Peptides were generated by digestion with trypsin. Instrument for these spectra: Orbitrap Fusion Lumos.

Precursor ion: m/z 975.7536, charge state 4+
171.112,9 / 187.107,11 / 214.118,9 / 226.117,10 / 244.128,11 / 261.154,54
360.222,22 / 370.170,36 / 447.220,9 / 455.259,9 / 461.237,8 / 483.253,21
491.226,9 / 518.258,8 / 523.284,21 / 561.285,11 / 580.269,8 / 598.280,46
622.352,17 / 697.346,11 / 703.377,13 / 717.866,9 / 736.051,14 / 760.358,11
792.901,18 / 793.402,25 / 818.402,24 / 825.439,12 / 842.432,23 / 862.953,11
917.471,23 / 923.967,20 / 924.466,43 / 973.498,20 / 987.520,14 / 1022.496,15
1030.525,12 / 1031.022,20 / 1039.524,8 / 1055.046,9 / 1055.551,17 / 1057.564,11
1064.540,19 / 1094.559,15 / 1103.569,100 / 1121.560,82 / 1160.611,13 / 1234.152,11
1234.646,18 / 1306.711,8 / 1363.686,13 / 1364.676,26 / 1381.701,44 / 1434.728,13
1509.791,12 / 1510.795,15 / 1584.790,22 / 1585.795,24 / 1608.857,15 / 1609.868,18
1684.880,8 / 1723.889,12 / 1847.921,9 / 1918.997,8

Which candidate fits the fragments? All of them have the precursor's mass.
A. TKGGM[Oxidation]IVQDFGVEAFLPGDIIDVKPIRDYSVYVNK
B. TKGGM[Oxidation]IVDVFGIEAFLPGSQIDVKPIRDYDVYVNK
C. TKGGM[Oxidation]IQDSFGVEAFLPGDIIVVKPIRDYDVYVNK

(B)
The matched b and y ions number 7 for A, 23 for B and 9 for C.

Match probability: 0.99
Fragment annotation:
m/z 1103.569: y19++
m/z 1121.560: b11+
m/z 261.154: y2+
m/z 598.280: internal PGSQID
m/z 1381.701: y11+
m/z 370.170: internal PGSQ
m/z 1364.676: y11-NH3+
m/z 818.402: b8+
m/z 917.471: b9+
m/z 360.222: y3+
m/z 523.284: y4+
m/z 483.253: internal PGSQI
m/z 1064.540: b10+
m/z 1609.868: y13+ 13C
m/z 1234.646: b12+
m/z 1055.551: y18++ 13C
m/z 622.352: y5+
m/z 1510.795: y12+ 13C
m/z 1608.857: y13+
m/z 1094.559: y19-H2O++
m/z 736.051: y19+++
m/z 703.377: b7+
m/z 1434.728: b14+
m/z 1363.686: b13+
m/z 1723.889: y14+
m/z 1509.791: y12+
m/z 760.358: internal PIRDYD
m/z 561.285: b11++
m/z 244.128: y2-NH3+
m/z 1057.564: b11-CH4SO+
m/z 171.112: internal GI
m/z 1055.046: y18++
m/z 491.226: b5+
m/z 214.118: internal VN
m/z 717.866: b14++
m/z 447.220: internal FGIE
m/z 461.237: y11+++